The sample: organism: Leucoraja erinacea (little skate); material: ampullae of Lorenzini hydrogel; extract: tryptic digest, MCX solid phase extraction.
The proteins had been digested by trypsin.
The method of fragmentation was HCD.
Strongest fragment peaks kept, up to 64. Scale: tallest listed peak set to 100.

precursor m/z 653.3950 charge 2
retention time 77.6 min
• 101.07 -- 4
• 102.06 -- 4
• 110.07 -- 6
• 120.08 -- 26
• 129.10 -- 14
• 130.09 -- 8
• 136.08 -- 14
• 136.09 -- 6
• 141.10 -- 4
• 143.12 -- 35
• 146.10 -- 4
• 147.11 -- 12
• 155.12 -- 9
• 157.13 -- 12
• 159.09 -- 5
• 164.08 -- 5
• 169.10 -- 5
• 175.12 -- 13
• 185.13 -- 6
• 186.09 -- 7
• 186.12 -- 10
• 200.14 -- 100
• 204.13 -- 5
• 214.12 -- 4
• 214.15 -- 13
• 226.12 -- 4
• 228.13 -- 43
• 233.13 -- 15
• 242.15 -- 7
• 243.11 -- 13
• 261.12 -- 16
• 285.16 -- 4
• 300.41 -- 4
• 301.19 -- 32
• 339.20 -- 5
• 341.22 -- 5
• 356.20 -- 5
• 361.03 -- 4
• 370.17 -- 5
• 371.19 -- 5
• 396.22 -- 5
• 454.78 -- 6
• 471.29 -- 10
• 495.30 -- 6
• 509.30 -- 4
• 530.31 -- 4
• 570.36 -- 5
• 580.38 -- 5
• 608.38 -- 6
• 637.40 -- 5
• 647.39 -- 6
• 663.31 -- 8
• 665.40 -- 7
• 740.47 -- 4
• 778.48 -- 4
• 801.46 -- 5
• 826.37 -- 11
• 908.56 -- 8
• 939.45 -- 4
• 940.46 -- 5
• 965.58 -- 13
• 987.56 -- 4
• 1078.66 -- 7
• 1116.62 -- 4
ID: [Carbamidomethyl]-GIIGPAGLVGLPGK, 70%; else another sequence or form, 30%
Measured neutral mass: 1304.775 Da
Explained peaks:
• 101.07 -- 4 (?)
• 102.06 -- 4 (?)
• 110.07 -- 6 (?)
• 120.08 -- 26 (?)
• 129.10 -- 14 (y1-18)
• 130.09 -- 8 (y1-17)
• 136.08 -- 14 (?)
• 136.09 -- 6 (?)
• 141.10 -- 4 (int PA-28)
• 143.12 -- 35 (?)
• 146.10 -- 4 (?)
• 147.11 -- 12 (y1)
• 155.12 -- 9 (?)
• 157.13 -- 12 (?)
• 159.09 -- 5 (?)
• 164.08 -- 5 (?)
• 169.10 -- 5 (int PA)
• 175.12 -- 13 (?)
• 185.13 -- 6 (?)
• 186.09 -- 7 (?)
• 186.12 -- 10 (y2-18)
• 200.14 -- 100 (a2)
• 204.13 -- 5 (y2)
• 214.12 -- 4 (?)
• 214.15 -- 13 (?)
• 226.12 -- 4 (int GPA)
• 228.13 -- 43 (b2)
• 233.13 -- 15 (?)
• 242.15 -- 7 (int AGL)
• 243.11 -- 13 (?)
• 261.12 -- 16 (?)
• 285.16 -- 4 (?)
• 300.41 -- 4 (?)
• 301.19 -- 32 (y3)
• 339.20 -- 5 (int IGPA)
• 341.22 -- 5 (b3)
• 356.20 -- 5 (?)
• 361.03 -- 4 (?)
• 370.17 -- 5 (?)
• 371.19 -- 5 (?)
• 396.22 -- 5 (?)
• 454.78 -- 6 (y10^2)
• 471.29 -- 10 (y5)
• 495.30 -- 6 (b5)
• 509.30 -- 4 (?)
• 530.31 -- 4 (?)
• 570.36 -- 5 (y6)
• 580.38 -- 5 (?)
• 608.38 -- 6 (?)
• 637.40 -- 5 (?)
• 647.39 -- 6 (?)
• 663.31 -- 8 (?)
• 665.40 -- 7 (?)
• 740.47 -- 4 (y8)
• 778.48 -- 4 (?)
• 801.46 -- 5 (?)
• 826.37 -- 11 (?)
• 908.56 -- 8 (y10)
• 939.45 -- 4 (?)
• 940.46 -- 5 (?)
• 965.58 -- 13 (y11)
• 987.56 -- 4 (?)
• 1078.66 -- 7 (y12)
• 1116.62 -- 4 (?)